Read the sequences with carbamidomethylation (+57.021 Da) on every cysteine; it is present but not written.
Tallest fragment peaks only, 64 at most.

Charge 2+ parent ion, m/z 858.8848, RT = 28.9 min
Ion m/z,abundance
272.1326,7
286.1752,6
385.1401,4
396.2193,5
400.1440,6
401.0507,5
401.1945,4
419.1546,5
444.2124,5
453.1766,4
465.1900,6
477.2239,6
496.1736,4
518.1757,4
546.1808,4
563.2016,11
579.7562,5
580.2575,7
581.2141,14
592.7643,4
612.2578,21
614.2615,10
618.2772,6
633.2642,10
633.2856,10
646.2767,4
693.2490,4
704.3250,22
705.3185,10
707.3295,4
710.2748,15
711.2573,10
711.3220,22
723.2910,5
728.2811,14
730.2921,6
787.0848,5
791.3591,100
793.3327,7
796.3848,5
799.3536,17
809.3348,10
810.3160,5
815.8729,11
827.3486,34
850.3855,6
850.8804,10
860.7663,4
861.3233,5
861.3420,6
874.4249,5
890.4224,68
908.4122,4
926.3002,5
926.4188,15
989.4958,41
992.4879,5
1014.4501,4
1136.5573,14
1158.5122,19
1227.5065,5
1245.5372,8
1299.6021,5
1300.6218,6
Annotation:
y7+ 791.36
y8+ 890.42
y9+ 989.50
b7+ 827.35
y6+ 704.33
a7+ 799.35
b8+ 926.42
b6-H2O+ 710.27
y10+ 1136.56
b6+ 728.28
b5+ 581.21
b5-H2O+ 563.20
b7-H2O+ 809.33
y5+ 633.29
b6-NH3+ 711.26
y2-NH3+ 272.13
b4-H2O+ 400.14
internal VVS 286.18
b7-NH3+ 810.32
b8-H2O+ 908.41
Possible peptides:
1. SQDSYFVVSATNENR (99%)
Modifications: none | Formula: C72H109N21O28 | Theoretical neutral mass: 1715.7751 Da | Error: -11.7 ppm | Cleavages seen: 6 of 14 | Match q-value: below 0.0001 | Stretches of unproven order: S1-Y5, T11-R15

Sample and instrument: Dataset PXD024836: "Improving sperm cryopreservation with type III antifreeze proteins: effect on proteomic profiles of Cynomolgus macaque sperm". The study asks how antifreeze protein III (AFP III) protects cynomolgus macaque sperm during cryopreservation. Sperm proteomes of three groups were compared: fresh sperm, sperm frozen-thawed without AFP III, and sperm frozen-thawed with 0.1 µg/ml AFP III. Experimental condition: organism: Macaca fascicularis; material: sperm. The digestion used trypsin. Spectrometer: timsTOF Pro.